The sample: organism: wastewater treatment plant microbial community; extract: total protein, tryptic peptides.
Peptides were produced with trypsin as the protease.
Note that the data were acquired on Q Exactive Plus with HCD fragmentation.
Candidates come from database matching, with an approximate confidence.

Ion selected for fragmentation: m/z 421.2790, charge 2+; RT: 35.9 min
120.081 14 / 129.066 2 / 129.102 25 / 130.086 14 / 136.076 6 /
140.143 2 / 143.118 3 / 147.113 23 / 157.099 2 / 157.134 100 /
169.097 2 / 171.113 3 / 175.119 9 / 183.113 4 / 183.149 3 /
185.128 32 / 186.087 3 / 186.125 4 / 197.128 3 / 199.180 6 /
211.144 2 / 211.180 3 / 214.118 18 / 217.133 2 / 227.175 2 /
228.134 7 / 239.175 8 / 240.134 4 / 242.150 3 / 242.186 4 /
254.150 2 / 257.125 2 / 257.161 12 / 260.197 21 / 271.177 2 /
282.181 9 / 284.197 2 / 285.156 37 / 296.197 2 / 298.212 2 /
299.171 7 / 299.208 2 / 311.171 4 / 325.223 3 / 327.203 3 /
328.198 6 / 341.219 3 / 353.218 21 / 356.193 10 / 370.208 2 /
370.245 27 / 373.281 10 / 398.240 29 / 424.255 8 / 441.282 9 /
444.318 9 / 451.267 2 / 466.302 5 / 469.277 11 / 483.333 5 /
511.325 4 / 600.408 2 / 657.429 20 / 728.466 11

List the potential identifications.
LAGGVALIK
Est. probability: 99%

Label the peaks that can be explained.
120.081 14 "?" / 129.066 2 "AG internal" / 129.102 25 "y(1)-H2O+" / 130.086 14 "y(1)-NH3+" / 136.076 6 "?" /
140.143 2 "?" / 143.118 3 "VA-CO internal" / 147.113 23 "y(1)+" / 157.099 2 "GV internal" / 157.134 100 "a(2)+" /
169.097 2 "?" / 171.113 3 "VA internal" / 175.119 9 "?" / 183.113 4 "?" / 183.149 3 "?" /
185.128 32 "b(2)+" / 186.087 3 "AGG internal" / 186.125 4 "?" / 197.128 3 "?" / 199.180 6 "LI-CO internal" /
211.144 2 "?" / 211.180 3 "?" / 214.118 18 "GGV internal" / 217.133 2 "?" / 227.175 2 "LI internal" /
228.134 7 "GVA internal" / 239.175 8 "?" / 240.134 4 "?" / 242.150 3 "b(3)+" / 242.186 4 "y(2)-H2O+" /
254.150 2 "?" / 257.125 2 "?" / 257.161 12 "?" / 260.197 21 "y(2)+" / 271.177 2 "a(4)+" /
282.181 9 "?" / 284.197 2 "VAL internal" / 285.156 37 "AGGV internal" / 296.197 2 "?" / 298.212 2 "ALI internal" /
299.171 7 "b(4)+" / 299.208 2 "?" / 311.171 4 "?" / 325.223 3 "?" / 327.203 3 "?" /
328.198 6 "?" / 341.219 3 "GVAL internal" / 353.218 21 "?" / 356.193 10 "?" / 370.208 2 "?" /
370.245 27 "a(5)+" / 373.281 10 "y(3)+" / 398.240 29 "b(5)+" / 424.255 8 "?" / 441.282 9 "a(6)+" /
444.318 9 "y(4)+" / 451.267 2 "b(6)-H2O+" / 466.302 5 "?" / 469.277 11 "b(6)+" / 483.333 5 "?" /
511.325 4 "?" / 600.408 2 "y(6)+" / 657.429 20 "y(7)+" / 728.466 11 "y(8)+"

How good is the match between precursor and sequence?
Calculated m/z: 421.2789; error: +0.2 ppm.

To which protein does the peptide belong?
Chaperonin GroEL (groEL, A0A285C1H2, Nitrosomonas ureae), residues 372 to 380 (not unique: other genes encoding it, 3).